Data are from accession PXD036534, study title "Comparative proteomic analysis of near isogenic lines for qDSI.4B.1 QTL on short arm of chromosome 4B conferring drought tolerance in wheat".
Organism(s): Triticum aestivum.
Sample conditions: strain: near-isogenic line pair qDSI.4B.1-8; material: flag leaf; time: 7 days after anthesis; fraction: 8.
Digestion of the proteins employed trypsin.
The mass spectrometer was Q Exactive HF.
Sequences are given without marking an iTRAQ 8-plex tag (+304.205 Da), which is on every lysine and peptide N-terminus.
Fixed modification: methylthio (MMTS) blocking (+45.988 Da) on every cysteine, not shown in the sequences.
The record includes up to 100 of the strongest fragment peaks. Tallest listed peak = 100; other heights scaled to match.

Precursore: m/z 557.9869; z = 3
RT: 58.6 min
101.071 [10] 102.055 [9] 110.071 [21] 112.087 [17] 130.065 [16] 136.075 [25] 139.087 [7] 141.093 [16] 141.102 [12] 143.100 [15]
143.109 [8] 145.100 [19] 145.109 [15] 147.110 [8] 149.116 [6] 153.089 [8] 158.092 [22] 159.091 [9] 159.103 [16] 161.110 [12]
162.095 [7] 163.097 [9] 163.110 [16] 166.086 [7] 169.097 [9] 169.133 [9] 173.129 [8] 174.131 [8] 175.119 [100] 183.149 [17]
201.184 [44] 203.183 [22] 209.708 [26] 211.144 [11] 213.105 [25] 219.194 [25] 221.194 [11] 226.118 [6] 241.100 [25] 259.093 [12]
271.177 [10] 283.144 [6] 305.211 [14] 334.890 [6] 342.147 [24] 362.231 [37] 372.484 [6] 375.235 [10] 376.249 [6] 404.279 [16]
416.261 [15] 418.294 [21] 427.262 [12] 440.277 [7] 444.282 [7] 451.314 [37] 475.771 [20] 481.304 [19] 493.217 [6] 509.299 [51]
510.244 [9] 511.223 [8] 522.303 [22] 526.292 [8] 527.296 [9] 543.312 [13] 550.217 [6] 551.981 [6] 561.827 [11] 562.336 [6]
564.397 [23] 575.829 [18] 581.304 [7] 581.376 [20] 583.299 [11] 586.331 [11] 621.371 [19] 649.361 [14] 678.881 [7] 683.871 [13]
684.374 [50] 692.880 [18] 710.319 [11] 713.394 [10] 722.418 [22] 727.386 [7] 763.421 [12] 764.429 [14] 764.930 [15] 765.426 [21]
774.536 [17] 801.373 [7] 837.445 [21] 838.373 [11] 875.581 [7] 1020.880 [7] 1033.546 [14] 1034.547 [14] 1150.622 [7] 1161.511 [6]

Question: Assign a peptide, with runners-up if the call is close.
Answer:
  GFLGRDTVFSLR (0.99)

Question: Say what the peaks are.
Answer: 112.087 imm. R-NH3 | 158.092 y1-NH3 | 175.119 y1 | 271.177 y2-NH3 | 305.211 intact tag | 362.231 b1 | 375.235 y3 | 475.771 b6^2 | 481.304 a2 | 509.299 b2 | 522.303 y4 | 526.292 b7^2 | 551.981 parent-H2O^3 | 575.829 b8^2 | 621.371 y5 | 649.361 b9^2 | 683.871 b10-H2O^2 | 692.880 b10^2 | 722.418 y6 | 837.445 y7 | 1033.546 y9-NH3 | 1034.547 b7-NH3

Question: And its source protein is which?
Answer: SET domain-containing protein (CFC21_066038, A0A9R1KM29), residues 270 to 281 (shared; other genes: 3).

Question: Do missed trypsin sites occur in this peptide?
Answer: Missed cleavage count: 1; located after R5.

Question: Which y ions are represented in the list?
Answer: y1, y3, y4, y5, y6 and y7.

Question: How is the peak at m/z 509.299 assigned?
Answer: Ion: b2. m/z: 509.299. Corresponds to the first 2 residues (GF), charge 1+.